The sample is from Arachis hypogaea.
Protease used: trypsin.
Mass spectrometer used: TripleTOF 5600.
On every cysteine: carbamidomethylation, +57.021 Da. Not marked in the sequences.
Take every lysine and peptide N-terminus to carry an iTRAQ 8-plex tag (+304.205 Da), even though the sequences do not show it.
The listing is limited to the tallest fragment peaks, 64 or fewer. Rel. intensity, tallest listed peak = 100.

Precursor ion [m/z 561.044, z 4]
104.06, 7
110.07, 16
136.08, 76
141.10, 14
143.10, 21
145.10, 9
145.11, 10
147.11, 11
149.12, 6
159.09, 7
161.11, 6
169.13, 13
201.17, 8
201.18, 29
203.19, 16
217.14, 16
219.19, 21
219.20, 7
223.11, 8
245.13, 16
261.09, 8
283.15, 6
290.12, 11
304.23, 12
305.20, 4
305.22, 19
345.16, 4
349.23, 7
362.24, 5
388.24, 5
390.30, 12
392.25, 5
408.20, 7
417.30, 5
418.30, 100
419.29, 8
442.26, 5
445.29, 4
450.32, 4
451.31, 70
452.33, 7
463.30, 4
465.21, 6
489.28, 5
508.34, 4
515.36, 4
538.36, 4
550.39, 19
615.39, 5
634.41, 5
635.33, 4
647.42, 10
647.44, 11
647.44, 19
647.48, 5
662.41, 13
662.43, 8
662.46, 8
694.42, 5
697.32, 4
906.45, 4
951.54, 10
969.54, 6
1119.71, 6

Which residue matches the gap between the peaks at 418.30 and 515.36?
Difference 97.06, in line with proline (P) (residue mass 97.05).

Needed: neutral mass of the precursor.
2240.147 Da = 4 × (m/z − 1.00728).

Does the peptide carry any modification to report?
No, none.

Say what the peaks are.
y1 +K (451.31), y2 +V (550.39), y3 +P (647.44), b1 +I (418.30), b2 +P (515.36), b3 +F (662.41), b6 +YGS (969.54), b6-H2O (951.54), a1 (390.30), a3 (634.41), int(PF) (245.13), int(PFYG) (465.21), imm M (104.06), imm Y (136.08)

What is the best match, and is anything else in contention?
IPFYGSYMESDPVK, 0.99

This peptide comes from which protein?
Signal recognition particle 54 kDa protein (Ahy_B05g074560, A0A444YZJ2), residues 157 to 170.

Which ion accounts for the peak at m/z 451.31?
At m/z 451.31: y1, corresponding to the last residue (K), charge 1+.